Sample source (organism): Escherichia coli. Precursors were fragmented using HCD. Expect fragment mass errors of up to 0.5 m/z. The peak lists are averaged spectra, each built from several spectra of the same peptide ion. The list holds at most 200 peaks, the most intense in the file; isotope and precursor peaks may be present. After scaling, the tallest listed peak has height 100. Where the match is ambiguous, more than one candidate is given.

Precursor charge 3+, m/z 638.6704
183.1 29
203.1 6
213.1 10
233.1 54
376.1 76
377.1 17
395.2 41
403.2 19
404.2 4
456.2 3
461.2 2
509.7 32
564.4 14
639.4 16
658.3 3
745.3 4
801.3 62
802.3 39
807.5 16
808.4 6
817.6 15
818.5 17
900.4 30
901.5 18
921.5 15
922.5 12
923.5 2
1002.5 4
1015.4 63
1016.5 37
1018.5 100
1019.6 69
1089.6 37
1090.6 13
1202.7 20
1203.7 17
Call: DDTAVPLLAPNQDIYLR (prob. 99%)
PTMs: none; Elemental formula: C85H136N22O28; Monoisotopic mass: 1912.9894 Da; Matched intensity: 45%; Protein: Protein HemX (hemX, P09127); Order not fixed by the main ion series: D2-A4, V5-P6, Q12-D13, I14-R17
Explained peaks: 564.4 (y4), 807.5 (y6), 921.5 (y7), 1018.5 (y8), 509.7 (y8++), 1089.6 (y9), 1202.7 (y10), 658.3 (y11++), 900.4 (y16++), 403.2 (b4), 213.1 (b2-H2O), 203.1 (a2), 404.2 (b4 iso1), 808.4 (y6 iso1), 1019.6 (y8 iso1), 1090.6 (y9 iso1), 1203.7 (y10 iso1)